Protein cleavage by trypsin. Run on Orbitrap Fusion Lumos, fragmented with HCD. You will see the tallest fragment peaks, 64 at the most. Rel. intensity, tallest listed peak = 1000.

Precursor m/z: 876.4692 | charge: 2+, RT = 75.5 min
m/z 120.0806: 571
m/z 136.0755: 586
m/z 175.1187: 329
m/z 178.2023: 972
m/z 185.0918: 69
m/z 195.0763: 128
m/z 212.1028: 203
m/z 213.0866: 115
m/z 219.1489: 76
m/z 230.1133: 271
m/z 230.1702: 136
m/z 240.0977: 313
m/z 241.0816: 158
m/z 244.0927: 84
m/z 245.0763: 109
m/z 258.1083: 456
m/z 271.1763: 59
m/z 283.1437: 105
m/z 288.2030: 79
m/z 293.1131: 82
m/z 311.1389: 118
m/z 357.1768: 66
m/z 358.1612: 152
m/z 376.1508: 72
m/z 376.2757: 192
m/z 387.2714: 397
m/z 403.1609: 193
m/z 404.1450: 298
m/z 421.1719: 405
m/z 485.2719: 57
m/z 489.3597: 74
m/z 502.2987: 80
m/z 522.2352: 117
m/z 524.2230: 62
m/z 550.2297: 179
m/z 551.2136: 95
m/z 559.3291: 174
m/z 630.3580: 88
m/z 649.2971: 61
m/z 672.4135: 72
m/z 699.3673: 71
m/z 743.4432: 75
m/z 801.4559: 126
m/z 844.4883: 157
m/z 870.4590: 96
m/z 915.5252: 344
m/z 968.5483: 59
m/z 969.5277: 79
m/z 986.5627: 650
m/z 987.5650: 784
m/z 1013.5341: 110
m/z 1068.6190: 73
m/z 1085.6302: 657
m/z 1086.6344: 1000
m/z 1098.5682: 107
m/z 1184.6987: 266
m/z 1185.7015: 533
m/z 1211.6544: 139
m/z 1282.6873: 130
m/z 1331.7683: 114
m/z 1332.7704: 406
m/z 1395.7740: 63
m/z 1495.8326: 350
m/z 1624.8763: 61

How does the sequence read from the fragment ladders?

In neutral form, the 2+ precursor at m/z 876.4692 has a mass of 1750.924 Da.

y ions in order from the C-terminus, measured from water plus a proton (19.018):
y1 175.1187: +156.1009 = R
y2 288.2030: +113.0843 = L/I
y3 387.2714: +99.0684 = V
y4 502.2987: +115.0273 = D
y5 630.3580: +128.0593 = Q
y6 743.4432: +113.0852 = L/I
y7 844.4883: +101.0451 = T
y8 915.5252: +71.0369 = A
y9 986.5627: +71.0375 = A
y10 1085.6302: +99.0675 = V
y11 1184.6987: +99.0685 = V
y12 1331.7683: +147.0696 = F
From: last y ion; to: whole peptide (MH+); difference: 420.16 = an unassigned stretch

b ladder from the N-terminus, baseline proton = 1.007:
b2 258.1083: +257.1010 = a mass that would fit A + W, or C(+57.02) + P, or E + Q
b3 421.1719: +163.0636 = Y

What the steps support is <257.1010>YFVVAATLQDVLR; they leave the rest open. Any L could be I.

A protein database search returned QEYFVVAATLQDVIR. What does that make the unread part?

QE accounts for the 257.1010 gap (calc. 257.101).
The peptide's calculated mass is 1750.925 Da.

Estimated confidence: 0.99
Annotation:
- 120.0806: imm(F)
- 136.0755: imm(Y)
- 175.1187: y1
- 230.1133: a2
- 240.0977: b2-H2O
- 241.0816: b2-NH3
- 244.0927: int QD
- 258.1083: b2
- 271.1763: y2-NH3
- 283.1437: int YF-CO
- 288.2030: y2
- 293.1131: int EY
- 311.1389: int YF
- 357.1768: int LQD
- 387.2714: y3
- 403.1609: b3-H2O
- 404.1450: b3-NH3
- 421.1719: b3
- 485.2719: y4-NH3
- 502.2987: y4
- 550.2297: b4-H2O
- 551.2136: b4-NH3
- 630.3580: y5
- 649.2971: b5-H2O
- 743.4432: y6
- 844.4883: y7
- 915.5252: y8
- 968.5483: y9-H2O
- 969.5277: y9-NH3
- 986.5627: y9
- 987.5650: y9 isotope
- 1085.6302: y10
- 1184.6987: y11
- 1331.7683: y12